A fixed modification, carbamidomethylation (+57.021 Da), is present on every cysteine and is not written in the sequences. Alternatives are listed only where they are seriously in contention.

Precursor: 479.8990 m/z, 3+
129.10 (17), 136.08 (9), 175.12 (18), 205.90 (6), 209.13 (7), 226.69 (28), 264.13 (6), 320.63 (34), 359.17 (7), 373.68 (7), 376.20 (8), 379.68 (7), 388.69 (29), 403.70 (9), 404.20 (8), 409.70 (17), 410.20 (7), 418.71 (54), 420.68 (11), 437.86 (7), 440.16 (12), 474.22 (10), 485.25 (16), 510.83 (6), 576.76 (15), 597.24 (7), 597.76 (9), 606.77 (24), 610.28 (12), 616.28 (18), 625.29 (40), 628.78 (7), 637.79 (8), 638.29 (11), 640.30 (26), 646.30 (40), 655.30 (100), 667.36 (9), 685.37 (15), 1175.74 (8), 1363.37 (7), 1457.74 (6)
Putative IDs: {"KPGGFDISLFYR with a calcium ion in place of two protons (+37.947 Da) (unlocalised)": "90%"}
Species: Homo sapiens
Interpreted peaks: {"175.12": "y1", "485.25": "y3", "685.37": "y5", "606.77": "y10(2+)", "655.30": "y11(2+)", "320.63": "b6(2+)", "420.68": "b8(2+)", "667.36": "y5-H2O", "597.76": "y10-H2O(2+)", "646.30": "y11-H2O(2+)", "209.13": "b2-NH3", "474.22": "parent-NH3(3+)", "359.17": "internal PGGF", "136.08": "immonium Y"}

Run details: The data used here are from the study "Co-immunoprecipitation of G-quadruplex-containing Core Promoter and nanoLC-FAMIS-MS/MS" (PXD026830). Organism(s): Homo sapiens. Recorded for this sample: strain: HEK293T; material: nuclear extract; extract: pull-down with biotinylated G4-containing core promoter DNA; treatment: TMPyP4; dose: 20 µM. Enzyme used for proteolysis: trypsin. MS instrument: Orbitrap Exploris 480 | fragmentation: HCD.